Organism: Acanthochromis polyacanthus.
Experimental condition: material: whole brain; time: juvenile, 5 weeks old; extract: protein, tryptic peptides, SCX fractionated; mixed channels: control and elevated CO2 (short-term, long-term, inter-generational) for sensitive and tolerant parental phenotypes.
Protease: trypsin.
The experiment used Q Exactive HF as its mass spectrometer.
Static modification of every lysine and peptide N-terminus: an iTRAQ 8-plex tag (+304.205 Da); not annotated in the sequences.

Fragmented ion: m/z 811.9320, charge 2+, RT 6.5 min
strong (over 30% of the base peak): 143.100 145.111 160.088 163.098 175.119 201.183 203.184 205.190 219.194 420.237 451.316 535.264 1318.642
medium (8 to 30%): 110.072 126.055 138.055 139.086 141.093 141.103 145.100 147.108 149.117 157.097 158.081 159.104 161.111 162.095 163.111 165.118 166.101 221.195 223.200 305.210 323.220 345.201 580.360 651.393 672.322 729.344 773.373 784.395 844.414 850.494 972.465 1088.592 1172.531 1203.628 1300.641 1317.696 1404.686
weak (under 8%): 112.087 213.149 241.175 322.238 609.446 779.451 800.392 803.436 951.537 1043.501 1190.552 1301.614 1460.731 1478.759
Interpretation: DDHTAQAEK
Match confidence: 99%
Mods: only the fixed ones | Monoisotopic mass: 1621.8521 Da | Explained intensity: 29% | Precursor neutral mass: 1621.849 Da | Residues whose order the peaks leave open: none
Annotated peaks: 451.316 = y1 | 580.360 = y2 | 651.393 = y3 | 779.451 = y4 | 850.494 = y5 | 951.537 = y6 | 1088.592 = y7 | 1203.628 = y8 | 420.237 = b1 | 535.264 = b2 | 672.322 = b3 | 773.373 = b4 | 844.414 = b5 | 972.465 = b6 | 1043.501 = b7 | 1172.531 = b8 | 110.072 = imm H | 305.210 = whole tag